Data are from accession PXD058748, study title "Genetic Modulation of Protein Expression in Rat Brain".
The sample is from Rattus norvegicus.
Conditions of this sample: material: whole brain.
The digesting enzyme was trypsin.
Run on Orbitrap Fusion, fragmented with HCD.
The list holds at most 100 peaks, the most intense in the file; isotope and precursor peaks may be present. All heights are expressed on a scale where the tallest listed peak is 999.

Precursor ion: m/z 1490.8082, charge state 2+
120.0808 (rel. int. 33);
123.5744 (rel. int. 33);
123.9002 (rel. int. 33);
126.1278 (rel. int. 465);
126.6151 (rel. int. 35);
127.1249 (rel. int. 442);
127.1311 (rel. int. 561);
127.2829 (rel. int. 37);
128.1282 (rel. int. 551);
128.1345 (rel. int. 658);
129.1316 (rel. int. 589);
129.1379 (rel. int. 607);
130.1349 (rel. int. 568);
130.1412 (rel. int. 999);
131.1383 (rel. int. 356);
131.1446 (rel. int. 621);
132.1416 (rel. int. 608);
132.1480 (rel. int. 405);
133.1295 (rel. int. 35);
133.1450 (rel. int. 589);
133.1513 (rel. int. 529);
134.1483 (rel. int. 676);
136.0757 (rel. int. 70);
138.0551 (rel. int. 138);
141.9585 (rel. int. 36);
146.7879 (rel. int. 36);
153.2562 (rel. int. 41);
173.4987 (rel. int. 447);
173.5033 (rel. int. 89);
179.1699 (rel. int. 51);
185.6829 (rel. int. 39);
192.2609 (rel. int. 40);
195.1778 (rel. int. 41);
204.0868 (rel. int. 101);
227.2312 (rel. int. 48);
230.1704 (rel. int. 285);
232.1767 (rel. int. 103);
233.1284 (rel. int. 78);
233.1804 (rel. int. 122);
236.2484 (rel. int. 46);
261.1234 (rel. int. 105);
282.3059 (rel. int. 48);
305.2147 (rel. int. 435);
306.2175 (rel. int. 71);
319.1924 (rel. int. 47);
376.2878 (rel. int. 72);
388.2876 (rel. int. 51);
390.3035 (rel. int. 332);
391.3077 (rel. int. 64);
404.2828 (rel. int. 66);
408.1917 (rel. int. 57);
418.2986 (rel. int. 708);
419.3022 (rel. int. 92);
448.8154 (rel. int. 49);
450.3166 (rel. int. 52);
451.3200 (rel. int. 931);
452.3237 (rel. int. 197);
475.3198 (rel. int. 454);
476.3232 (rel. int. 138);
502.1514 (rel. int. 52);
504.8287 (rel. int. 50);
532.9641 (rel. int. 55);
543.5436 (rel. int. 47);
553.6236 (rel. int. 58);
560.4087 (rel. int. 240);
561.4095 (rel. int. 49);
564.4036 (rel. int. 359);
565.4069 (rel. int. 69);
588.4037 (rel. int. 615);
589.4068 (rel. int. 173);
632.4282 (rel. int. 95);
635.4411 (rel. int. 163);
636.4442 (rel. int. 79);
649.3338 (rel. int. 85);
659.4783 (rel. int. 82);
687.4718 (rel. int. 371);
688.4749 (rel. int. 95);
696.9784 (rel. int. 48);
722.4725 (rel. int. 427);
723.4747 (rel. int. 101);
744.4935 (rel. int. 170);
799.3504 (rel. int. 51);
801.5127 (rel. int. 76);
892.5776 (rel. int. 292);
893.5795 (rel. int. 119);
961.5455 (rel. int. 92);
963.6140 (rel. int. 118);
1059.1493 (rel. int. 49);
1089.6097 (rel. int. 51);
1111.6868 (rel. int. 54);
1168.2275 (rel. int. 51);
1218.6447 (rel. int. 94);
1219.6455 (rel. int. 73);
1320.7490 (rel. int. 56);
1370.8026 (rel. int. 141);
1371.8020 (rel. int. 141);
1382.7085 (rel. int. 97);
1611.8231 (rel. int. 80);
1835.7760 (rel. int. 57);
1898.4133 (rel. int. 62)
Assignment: [TMTpro]-IGIVGGC[Carbamidomethyl]QEYTGAPYFAGISALK[TMTpro]
Confidence in the match: 99%
Mods: a TMTpro tag on the N-terminus, carbamidomethylation on C7 and a TMTpro tag on K23; Elemental formula: C124[13C]14H216N28[15N]4O38S; Calculated monoisotopic mass: 2979.6025 Da; Error: -0.2 ppm; Matched intensity: 84%; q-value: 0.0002; Stretches of unproven order: Y10-A13, P14-F16, G18-I19
What each peak is: 130.1412 reporter ion, 451.3200 y(1)+, 418.2986 b(1)+, 134.1483 reporter ion, 128.1345 reporter ion, 131.1446 reporter ion, 588.4037 b(3)+, 132.1416 reporter ion, 129.1379 reporter ion, 129.1316 reporter ion, 133.1450 reporter ion, 130.1349 reporter ion, 127.1311 reporter ion, 128.1282 reporter ion, 133.1513 reporter ion, 126.1278 reporter ion, 475.3198 b(2)+, 127.1249 reporter ion, 305.2147 intact tag, 722.4725 y(4)+, 132.1480 reporter ion, 687.4718 b(4)+, 564.4036 y(2)+, 131.1383 reporter ion, 390.3035 a(1)+, 892.5776 y(6)+, 560.4087 a(3)+, 452.3237 y(1)+ M+1, 589.4068 b(3)+ M+1, 744.4935 b(5)+, 635.4411 y(3)+, 1370.8026 y(10)+, 1371.8020 y(10)+ M+1, 476.3232 b(2)+ M+1, 893.5795 y(6)+ M+1, 963.6140 y(7)+, 261.1234 internal PY, 723.4747 y(4)+ M+1, 688.4749 b(4)+ M+1, 1218.6447 b(9)+, 419.3022 b(1)+ M+1, 961.5455 b(7)+, 649.3338 internal PYFAGI, 659.4783 a(4)+, 636.4442 y(3)+ M+1, 233.1284 internal PY-CO, 801.5127 b(6)+, 1219.6455 b(9)+ M+1, 306.2175 intact tag M+1, 136.0757 imm. Y, 565.4069 y(2)+ M+1, 391.3077 a(1)+ M+1, 408.1917 internal PYF, 1089.6097 b(8)+, 561.4095 a(3)+ M+1, 120.0808 imm. F